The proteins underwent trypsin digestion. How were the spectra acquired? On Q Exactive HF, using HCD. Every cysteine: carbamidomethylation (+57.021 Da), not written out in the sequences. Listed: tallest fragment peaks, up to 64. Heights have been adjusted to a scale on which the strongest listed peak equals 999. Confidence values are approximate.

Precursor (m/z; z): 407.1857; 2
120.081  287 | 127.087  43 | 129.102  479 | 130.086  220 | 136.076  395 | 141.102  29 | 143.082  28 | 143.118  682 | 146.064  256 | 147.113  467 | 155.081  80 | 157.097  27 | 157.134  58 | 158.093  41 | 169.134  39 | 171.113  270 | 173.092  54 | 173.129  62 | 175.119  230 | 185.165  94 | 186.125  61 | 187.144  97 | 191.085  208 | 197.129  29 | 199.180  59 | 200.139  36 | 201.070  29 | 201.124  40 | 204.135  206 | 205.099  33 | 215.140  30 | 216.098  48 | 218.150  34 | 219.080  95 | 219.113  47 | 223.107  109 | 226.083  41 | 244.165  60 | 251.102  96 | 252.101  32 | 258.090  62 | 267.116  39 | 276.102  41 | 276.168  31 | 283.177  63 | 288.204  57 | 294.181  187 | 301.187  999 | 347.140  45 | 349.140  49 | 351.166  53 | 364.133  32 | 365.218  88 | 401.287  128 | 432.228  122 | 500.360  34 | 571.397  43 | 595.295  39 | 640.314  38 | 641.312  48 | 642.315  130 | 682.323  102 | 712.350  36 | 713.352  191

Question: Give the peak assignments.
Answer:
129.102 y(1)-H2O
130.086 y(1)-NH3
136.076 immonium Y
147.113 y(1)
186.125 y(2)-H2O
191.085 a(2)
201.070 b(2)-H2O
204.135 y(2)
219.080 b(2)
283.177 y(3)-H2O
301.187 y(3)
364.133 b(3)-H2O
432.228 y(4)
595.295 y(5)
682.323 y(6)

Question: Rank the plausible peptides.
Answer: MSYMPGK
Match confidence: 0.99